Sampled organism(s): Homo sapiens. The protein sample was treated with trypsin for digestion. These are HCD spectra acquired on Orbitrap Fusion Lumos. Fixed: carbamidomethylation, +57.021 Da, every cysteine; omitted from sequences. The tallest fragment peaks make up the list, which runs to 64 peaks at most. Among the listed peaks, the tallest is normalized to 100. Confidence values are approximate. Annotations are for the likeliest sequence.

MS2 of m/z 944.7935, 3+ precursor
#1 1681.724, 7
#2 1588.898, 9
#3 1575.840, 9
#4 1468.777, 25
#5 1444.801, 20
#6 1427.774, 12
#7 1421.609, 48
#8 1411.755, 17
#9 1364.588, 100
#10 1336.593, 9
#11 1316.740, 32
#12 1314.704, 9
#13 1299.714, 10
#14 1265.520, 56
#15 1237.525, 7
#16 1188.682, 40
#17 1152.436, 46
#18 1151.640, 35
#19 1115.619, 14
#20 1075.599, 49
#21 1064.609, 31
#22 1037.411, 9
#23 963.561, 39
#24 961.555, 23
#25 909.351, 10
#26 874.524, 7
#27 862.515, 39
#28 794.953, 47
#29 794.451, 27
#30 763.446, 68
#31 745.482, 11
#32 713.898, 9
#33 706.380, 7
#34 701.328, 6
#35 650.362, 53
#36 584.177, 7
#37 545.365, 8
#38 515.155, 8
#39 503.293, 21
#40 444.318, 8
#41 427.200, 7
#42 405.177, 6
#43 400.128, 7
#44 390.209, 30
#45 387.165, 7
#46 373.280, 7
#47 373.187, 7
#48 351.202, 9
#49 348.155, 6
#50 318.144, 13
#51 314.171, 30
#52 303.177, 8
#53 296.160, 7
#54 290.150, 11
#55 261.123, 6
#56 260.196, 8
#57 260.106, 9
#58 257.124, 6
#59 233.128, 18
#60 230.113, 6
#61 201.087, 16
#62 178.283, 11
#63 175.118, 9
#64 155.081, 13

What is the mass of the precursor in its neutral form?
2831.359 Da, from (m/z − 1.00728) × 3.

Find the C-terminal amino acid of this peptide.
Arginine (R).

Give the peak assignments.
155.081 internal-GP, 175.118 y1+, 233.128 internal-PY-CO, 261.123 internal-PY, 303.177 y2+, 318.144 internal-GPY, 348.155 internal-PYS, 373.187 y3-NH3+, 390.209 y3+, 400.128 b3+, 405.177 internal-GPYS, 503.293 y4+, 515.155 b4+, 584.177 b5-H2O+, 650.362 y5+, 706.380 y12++, 763.446 y6+, 862.515 y7+, 909.351 b8+, 963.561 y8+, 1037.411 b9+, 1064.609 y9+, 1151.640 y10+, 1152.436 b10+, 1237.525 a11+, 1265.520 b11+, 1314.704 y11+, 1336.593 a12+, 1364.588 b12+, 1411.755 y12+, 1421.609 b13+, 1468.777 y13+, 1681.724 b15+

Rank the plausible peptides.
1) (-17.03)-QCQDSLGHQDLVGPYSTTVLFISQR: 99%

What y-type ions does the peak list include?
y1, y2, y3, y4, y5, y6, y7, y8, y9, y10, y11, y12 and y13.

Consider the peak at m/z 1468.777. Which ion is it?
The signal at m/z 1468.777 is annotated y13+: the last 13 residues (GPYSTTVLFISQR), charge 1+.

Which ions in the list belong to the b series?
b3, b4, b8, b9, b10, b11, b12, b13 and b15.